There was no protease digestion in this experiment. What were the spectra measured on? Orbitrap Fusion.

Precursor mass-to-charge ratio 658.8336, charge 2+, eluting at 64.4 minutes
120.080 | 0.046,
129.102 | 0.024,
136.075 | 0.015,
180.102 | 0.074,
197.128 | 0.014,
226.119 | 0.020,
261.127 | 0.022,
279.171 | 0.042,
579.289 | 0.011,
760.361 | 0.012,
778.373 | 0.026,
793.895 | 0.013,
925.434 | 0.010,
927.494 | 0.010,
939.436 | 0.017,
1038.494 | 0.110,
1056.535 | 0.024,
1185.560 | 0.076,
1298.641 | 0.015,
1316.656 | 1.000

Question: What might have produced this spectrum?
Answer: LM(ox)EGSYNKVFL
ID confidence: very strong

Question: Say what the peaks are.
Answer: p 1316.656 | b9 1038.494 | b10 1185.560 | imm F 120.080 | y2 279.171 | y9 1056.535 | b2 261.127 | imm Y 136.075 | b2-CH4SO 197.128 | y8 927.494

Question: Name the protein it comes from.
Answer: 26S proteasome non-ATPase regulatory subunit 8 (PSMD8, P48556), residues 236 to 246.

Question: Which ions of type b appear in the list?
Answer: b2, b9 and b10.

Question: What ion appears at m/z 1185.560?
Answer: The signal at m/z 1185.560 is annotated b10: the first 10 residues (LMEGSYNKVF), charge 1+.

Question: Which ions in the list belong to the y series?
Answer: y2, y8 and y9.